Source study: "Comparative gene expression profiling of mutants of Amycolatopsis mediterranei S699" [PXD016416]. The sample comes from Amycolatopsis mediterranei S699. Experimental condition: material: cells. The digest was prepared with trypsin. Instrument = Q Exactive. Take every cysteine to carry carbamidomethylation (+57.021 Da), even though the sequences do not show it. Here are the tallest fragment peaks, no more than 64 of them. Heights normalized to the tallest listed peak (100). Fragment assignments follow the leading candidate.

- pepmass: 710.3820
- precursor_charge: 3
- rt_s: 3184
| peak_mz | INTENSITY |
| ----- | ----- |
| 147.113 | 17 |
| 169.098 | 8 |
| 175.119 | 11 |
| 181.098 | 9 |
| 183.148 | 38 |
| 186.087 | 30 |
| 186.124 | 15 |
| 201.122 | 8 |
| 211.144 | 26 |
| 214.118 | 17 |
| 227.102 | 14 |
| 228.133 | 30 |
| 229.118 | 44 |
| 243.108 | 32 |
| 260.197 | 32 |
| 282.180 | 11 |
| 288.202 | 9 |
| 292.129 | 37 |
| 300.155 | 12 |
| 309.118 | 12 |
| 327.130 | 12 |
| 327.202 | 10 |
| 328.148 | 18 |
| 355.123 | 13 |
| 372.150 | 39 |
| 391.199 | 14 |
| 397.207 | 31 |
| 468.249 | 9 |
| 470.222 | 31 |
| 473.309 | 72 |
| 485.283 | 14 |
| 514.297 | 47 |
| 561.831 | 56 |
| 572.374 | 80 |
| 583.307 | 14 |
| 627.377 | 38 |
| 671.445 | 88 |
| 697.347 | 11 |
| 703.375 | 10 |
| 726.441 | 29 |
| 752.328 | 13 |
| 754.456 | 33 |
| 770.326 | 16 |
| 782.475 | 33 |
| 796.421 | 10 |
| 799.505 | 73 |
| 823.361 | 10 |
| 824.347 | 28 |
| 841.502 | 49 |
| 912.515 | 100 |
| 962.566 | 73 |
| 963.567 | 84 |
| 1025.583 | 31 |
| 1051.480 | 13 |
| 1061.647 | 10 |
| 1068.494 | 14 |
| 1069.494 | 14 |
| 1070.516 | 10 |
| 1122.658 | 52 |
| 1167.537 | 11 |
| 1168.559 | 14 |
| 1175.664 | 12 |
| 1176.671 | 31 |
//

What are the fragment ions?
y1 (147.113); b2 (186.087); internal VGG (214.118); b3 (243.108); y2 (260.197); internal INV (327.202); internal PET (328.148); b4-NH3 (355.123); b4 (372.150); internal VYQ (391.199); internal PETAA (470.222); y5 (473.309); y6 (572.374); internal PETAAI (583.307); y7 (671.445); b8-H2O (752.328); b8 (770.326); y8-NH3 (782.475); y8 (799.505); b9-H2O (823.361); b9-NH3 (824.347); y9 (962.566); y9 iso1 (963.567); b11-NH3 (1051.480); y10 (1061.647); b11 (1068.494); b11 iso1 (1069.494); y11 (1175.664)

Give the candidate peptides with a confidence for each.
ANGEPETAAINVYQVVGGVIK [very strong]

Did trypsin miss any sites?
None present.

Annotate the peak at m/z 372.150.
The peak at m/z 372.150 belongs to b4, i.e. the first 4 residues (ANGE), charge 1+.